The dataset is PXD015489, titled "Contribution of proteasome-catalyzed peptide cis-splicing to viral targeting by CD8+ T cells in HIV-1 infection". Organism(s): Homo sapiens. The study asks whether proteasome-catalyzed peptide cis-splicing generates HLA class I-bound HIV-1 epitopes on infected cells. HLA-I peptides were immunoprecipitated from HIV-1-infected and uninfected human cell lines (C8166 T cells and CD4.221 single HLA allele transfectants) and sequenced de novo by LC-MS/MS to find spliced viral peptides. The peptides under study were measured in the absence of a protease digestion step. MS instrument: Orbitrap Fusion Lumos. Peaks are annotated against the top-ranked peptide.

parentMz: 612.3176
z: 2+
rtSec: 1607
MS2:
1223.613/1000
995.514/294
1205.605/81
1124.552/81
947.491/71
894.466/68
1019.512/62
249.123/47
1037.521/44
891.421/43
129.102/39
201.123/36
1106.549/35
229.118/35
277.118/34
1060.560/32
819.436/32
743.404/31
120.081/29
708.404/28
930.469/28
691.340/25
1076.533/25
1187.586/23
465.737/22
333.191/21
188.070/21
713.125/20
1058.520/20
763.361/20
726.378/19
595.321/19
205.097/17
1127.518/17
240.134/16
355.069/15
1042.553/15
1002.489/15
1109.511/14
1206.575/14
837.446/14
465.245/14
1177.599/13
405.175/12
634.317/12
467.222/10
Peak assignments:
a2+: 201.12
b2+: 229.12
y3+: 467.22
y4+: 595.32
y5+: 708.40
y6-H2O+: 819.44
y6+: 837.45
y7+: 894.47
y8+: 995.51
b9+: 1042.55
y9-H2O+: 1106.55
y9+: 1124.55
Candidates, best first:
1) VETGEIKREY (confident, 99%)
Chemical formula: C53H86N14O19; Cleavages seen: 8 of 9; Protein: Target of rapamycin complex subunit LST8 (MLST8, Q9BVC4); Organism: Homo sapiens; Observed mass: 1222.621 Da
Probably mixed in: FEQKTEQKW/2 at m/z 612.31, with y1+ 205.10, b2+ 277.12, y2+ 333.19, b3+ 405.18, b5+ 634.32, y5+ 691.34, b6+ 763.36, b7+ 891.42, y7+ 947.49, b8+ 1019.51, y8+ 1076.53